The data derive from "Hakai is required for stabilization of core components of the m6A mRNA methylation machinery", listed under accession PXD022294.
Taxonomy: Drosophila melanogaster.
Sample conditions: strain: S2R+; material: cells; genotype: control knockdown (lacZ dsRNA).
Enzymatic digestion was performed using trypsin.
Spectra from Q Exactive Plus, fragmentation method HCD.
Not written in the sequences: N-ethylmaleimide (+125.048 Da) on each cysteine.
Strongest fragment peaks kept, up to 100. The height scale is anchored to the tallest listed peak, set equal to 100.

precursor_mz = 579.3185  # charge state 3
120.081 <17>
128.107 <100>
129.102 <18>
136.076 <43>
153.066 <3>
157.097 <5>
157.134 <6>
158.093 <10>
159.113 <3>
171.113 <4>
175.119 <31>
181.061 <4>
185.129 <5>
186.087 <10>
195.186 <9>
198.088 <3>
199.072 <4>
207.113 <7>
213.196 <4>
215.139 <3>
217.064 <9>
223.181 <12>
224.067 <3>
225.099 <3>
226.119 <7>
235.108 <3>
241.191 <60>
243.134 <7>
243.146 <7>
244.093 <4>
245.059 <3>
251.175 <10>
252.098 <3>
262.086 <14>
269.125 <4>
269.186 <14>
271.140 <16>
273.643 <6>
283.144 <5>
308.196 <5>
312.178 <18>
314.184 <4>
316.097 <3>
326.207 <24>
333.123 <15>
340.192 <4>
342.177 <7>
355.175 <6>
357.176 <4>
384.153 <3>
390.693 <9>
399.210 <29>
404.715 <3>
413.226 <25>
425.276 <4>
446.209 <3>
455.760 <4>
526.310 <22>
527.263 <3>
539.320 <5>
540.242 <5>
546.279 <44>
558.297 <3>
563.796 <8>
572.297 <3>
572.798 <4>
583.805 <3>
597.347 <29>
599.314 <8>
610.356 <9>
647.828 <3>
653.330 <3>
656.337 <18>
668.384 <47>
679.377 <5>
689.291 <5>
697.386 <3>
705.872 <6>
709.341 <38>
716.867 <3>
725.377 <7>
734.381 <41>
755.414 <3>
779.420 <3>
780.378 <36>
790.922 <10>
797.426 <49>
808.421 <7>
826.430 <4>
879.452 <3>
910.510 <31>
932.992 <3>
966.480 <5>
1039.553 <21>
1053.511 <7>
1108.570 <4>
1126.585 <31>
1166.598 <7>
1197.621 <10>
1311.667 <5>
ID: [Acetyl]-LLGVNASELEAALTHR
Est. probability: 0.70
Fragment annotation:
  128.107 a1
  241.191 a2
  797.426 y7
  668.384 y6
  734.381 y14^2
  910.510 y8
  175.119 y1
  1126.585 y10
  597.347 y5
  413.226 y3
  326.207 b3
  526.310 y4
  1039.553 y9
  312.178 y2
  129.102 internal GV-CO
  656.337 y12^2
  271.140 internal GVN
  269.186 b2
  790.922 y15^2
  1197.621 y11
  186.087 internal NA
  158.093 y1-NH3
  251.175 b2-H2O
  610.356 b6
  563.796 y10^2
  599.314 y11^2
  342.177 internal GVNA
  725.377 y14-H2O^2
  243.134 internal EL
  808.421 b8-H2O
  705.872 y13^2
  157.134 internal AL-CO
  157.097 internal GV
  185.129 internal AL
  539.320 b5
  308.196 b3-H2O
  679.377 b7-H2O
  1311.667 y12
  1108.570 y10-H2O
  455.760 y8^2
  425.276 b4
  826.430 b8
  171.113 internal LG
  215.139 internal LT
  779.420 y7-H2O
  697.386 b7
  647.828 y12-NH3^2